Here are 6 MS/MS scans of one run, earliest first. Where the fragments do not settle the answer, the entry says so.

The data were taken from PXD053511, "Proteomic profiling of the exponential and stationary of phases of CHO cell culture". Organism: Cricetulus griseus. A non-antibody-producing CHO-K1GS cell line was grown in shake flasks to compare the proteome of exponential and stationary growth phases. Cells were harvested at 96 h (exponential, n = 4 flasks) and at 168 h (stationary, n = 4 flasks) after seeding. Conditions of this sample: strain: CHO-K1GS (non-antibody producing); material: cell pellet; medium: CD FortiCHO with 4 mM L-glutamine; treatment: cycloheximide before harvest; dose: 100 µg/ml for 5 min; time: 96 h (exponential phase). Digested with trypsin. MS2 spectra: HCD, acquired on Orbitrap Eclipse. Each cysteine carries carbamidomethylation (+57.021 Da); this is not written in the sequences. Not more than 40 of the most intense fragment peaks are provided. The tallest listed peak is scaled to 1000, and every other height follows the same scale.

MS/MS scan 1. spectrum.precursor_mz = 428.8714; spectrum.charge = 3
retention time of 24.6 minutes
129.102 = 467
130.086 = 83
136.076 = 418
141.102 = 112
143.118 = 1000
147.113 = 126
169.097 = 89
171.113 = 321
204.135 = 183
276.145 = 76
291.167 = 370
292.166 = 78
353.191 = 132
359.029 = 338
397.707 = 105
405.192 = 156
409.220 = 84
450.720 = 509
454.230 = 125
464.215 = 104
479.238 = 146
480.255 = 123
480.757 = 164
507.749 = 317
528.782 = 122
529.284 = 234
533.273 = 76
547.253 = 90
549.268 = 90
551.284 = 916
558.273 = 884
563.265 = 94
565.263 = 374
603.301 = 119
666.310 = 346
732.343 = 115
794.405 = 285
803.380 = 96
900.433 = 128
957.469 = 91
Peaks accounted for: {"y3": 409.220, "y5": 603.301, "y6": 732.343, "y7": 803.380, "y8": 900.433, "y8²⁺": 450.720, "y11³⁺": 405.192, "b2": 169.097, "b5-H2O": 464.215, "a2": 141.102}
Ranked matches:
1. APTDPAEGHSFR (prob. 90%)
Error: +2.3 ppm
Explained intensity: 16%

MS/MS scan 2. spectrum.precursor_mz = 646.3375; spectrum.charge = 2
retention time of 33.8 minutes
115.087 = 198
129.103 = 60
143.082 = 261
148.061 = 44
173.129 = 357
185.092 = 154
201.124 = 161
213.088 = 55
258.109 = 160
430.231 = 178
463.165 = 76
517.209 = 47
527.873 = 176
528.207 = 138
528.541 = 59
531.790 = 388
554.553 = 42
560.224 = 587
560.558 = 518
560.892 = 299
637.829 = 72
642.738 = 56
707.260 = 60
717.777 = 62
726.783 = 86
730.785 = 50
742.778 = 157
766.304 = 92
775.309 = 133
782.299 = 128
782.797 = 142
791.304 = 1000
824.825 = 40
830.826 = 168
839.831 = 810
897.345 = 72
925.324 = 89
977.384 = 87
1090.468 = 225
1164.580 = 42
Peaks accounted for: {"y1-H2O": 129.103, "p-NH3²⁺": 637.829}
Ranked matches:
1. DRTEPITGFQK (prob. 60%)

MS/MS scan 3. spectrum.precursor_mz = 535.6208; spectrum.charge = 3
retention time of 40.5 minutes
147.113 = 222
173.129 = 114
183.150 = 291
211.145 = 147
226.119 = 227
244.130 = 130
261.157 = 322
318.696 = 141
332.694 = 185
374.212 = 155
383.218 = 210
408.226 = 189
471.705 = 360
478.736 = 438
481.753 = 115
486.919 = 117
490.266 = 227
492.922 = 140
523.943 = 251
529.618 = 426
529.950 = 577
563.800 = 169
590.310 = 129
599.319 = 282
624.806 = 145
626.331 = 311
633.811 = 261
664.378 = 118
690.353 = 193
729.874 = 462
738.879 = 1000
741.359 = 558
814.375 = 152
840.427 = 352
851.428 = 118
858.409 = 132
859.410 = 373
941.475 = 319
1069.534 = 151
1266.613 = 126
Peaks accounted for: {"y1": 147.113, "y2": 261.157, "y3": 408.226, "y5": 626.331, "y6": 741.359, "y7": 840.427, "y8": 941.475, "y11": 1266.613, "y11²⁺": 633.811, "y12²⁺": 690.353, "y13²⁺": 738.879, "y13³⁺": 492.922, "b6": 664.378, "b6²⁺": 332.694, "b7²⁺": 383.218, "b9²⁺": 490.266, "b10²⁺": 563.800, "b11²⁺": 599.319, "b13²⁺": 729.874, "y2-NH3": 244.130, "y11-H2O²⁺": 624.806, "b7-H2O²⁺": 374.212, "b9-NH3²⁺": 481.753, "b11-H2O²⁺": 590.310, "p-H2O³⁺": 529.618, "p-NH3³⁺": 529.950, "int. PI-CO": 183.150, "int. PI": 211.145}
Ranked matches:
1. KPISTHTVDFAFNK (prob. 99%)
Error: +2.9 ppm
Explained intensity: 75%

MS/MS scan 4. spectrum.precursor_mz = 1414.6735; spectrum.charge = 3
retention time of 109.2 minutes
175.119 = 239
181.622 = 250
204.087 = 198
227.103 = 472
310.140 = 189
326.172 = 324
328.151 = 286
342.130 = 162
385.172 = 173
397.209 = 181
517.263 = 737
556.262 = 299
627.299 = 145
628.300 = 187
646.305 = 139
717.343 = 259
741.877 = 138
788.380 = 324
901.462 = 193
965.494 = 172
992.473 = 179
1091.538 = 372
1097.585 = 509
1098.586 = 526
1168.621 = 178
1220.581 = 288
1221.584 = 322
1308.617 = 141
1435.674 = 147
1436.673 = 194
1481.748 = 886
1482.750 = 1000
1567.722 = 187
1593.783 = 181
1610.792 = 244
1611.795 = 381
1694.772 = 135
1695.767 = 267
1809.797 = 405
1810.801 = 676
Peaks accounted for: {"y5": 517.263, "y6": 646.305, "y7": 717.343, "y8": 788.380, "y9": 901.462, "y11": 1097.585, "y12": 1168.621, "y15": 1481.748, "y16": 1610.792, "b8": 992.473, "b9": 1091.538, "b10": 1220.581, "b12": 1435.674, "b14": 1694.772, "b15": 1809.797, "y6-H2O": 628.300, "y30-NH3²⁺": 1567.722, "int. PE": 227.103, "int. PET-H2O": 310.140, "int. PEV": 326.172, "int. PET": 328.151, "int. DPE": 342.130, "int. PSEA": 385.172, "int. PEVA": 397.209, "int. PETVE": 556.262, "y11 M+1": 1098.586, "b10 M+1": 1221.584, "b12 M+1": 1436.673, "y15 M+1": 1482.750, "y16 M+1": 1611.795, "b14 M+1": 1695.767, "b15 M+1": 1810.801}
Ranked matches:
1. DLESLRDYVESQMQDPEVAPETVEPSEAPVLAAEPTGDK (prob. 90%)
Error: +3.3 ppm
Explained intensity: 88%

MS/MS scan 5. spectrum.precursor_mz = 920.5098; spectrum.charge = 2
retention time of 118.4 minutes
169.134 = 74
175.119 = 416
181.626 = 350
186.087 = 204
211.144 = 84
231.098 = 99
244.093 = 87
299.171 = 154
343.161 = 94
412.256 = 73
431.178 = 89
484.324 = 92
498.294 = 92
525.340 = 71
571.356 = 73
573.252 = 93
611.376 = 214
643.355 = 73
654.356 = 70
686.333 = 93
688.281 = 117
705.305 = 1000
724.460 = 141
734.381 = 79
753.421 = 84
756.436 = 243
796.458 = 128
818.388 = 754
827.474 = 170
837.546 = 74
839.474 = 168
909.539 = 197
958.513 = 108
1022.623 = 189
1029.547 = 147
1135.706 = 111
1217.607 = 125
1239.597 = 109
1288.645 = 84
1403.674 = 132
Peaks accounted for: {"y7": 705.305, "y8": 818.388, "b2": 186.087, "b3": 299.171, "b8": 796.458, "b9": 909.539, "b10": 1022.623, "b11": 1135.706, "y2-H2O": 244.093, "y7-NH3": 688.281, "int. IP": 211.144, "int. TE": 231.098, "int. PTGS": 343.161, "int. PSSLL": 498.294, "int. PTGSTE": 573.252, "int. PSSLLL": 611.376}
Ranked matches:
1. GQIPSSLLLLLPTGSTEN (prob. 90%)
Error: +3.3 ppm
Explained intensity: 54%
Protein: Ataxin-2 isoform X7 (Atxn2, A0A9J7FWE1)

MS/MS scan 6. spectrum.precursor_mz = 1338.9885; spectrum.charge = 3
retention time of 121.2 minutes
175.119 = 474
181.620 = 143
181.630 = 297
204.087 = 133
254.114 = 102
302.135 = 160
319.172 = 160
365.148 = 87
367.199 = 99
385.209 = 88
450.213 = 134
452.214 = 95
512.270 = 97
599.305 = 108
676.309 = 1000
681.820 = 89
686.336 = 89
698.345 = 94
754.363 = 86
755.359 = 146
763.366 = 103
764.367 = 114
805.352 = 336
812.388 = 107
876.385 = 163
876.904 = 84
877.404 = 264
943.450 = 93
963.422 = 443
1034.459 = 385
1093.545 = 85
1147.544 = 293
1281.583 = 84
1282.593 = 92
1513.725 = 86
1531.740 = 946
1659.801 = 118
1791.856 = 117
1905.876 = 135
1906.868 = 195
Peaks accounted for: {"y1": 175.119, "y3": 319.172, "y4": 450.213, "y6": 676.309, "y7": 805.352, "y8": 876.385, "y9": 963.422, "y10": 1034.459, "y11": 1147.544, "y15": 1531.740, "y16": 1659.801, "y18": 1905.876, "b3": 302.135, "b5": 512.270, "b6": 599.305, "b7": 686.336, "y15-H2O": 1513.725, "b8-H2O": 755.359, "int. PLSS": 385.209, "int. PPAAD": 452.214, "y18 M+1": 1906.868}
Ranked matches:
1. EATPLSSSGPPAADLMSSALLIDMQPSSLLASAEPEMSGR (prob. 90%)
Error: +4.1 ppm
Explained intensity: 71%
Protein: Synaptopodin isoform X2 (Synpo, A0A9J7JG81)